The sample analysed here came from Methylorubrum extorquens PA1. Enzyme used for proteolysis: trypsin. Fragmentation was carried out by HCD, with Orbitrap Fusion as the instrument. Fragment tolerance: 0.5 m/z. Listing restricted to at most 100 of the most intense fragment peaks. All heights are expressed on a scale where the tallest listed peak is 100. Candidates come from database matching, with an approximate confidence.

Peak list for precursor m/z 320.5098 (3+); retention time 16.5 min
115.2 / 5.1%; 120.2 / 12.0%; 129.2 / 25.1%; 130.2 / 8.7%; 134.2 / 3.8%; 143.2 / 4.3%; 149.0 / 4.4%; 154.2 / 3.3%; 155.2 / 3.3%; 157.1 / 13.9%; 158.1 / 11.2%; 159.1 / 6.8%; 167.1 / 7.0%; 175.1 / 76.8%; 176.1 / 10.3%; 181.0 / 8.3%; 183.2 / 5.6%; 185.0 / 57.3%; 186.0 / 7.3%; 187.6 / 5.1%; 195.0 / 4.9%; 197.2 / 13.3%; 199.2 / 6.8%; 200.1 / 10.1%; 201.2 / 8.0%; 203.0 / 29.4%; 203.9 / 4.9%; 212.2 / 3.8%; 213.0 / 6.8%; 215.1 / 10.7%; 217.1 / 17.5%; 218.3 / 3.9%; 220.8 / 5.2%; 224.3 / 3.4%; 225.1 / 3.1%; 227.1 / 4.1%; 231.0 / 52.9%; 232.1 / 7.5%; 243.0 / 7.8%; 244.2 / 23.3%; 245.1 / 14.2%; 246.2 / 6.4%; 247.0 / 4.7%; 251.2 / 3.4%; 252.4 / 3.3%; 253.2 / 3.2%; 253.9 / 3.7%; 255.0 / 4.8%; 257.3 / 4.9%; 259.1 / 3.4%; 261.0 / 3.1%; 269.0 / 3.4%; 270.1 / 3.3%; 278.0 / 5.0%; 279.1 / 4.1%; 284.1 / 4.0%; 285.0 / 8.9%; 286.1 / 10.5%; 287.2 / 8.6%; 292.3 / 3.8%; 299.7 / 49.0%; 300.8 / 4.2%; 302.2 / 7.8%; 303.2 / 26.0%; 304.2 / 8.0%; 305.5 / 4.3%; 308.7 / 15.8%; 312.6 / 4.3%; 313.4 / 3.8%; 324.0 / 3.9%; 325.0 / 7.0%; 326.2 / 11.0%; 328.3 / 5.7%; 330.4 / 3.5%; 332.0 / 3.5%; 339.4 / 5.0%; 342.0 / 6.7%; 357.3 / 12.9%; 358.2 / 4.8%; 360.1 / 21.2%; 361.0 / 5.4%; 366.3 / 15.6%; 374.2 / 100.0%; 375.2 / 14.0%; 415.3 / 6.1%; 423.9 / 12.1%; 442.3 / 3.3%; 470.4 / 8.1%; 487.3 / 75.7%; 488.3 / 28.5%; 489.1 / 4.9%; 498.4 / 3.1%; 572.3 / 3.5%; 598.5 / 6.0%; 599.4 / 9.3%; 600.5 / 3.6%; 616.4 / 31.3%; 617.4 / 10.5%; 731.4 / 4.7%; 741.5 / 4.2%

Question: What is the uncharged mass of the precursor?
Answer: Take the m/z, subtract 1.00728, multiply what remains by 3, and you get 958.508 Da.

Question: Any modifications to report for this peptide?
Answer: No reportable modification.

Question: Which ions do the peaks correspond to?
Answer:
175.1	y(1)
303.2	y(2)
374.2	y(3)
487.3	y(4)
244.2	y(4)(2+)
616.4	y(5)
308.7	y(5)(2+)
731.4	y(6)
366.3	y(6)(2+)
423.9	y(7)(2+)
157.1	y(1)-H2O
286.1	y(2)-NH3
299.7	y(5)-H2O(2+)
326.2	b(3)-H2O
375.2	y(3) isotope
488.3	y(4) isotope
617.4	y(5) isotope

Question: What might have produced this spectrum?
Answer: IDDELAKR [99%]

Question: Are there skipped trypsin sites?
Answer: 1 skipped, after K7.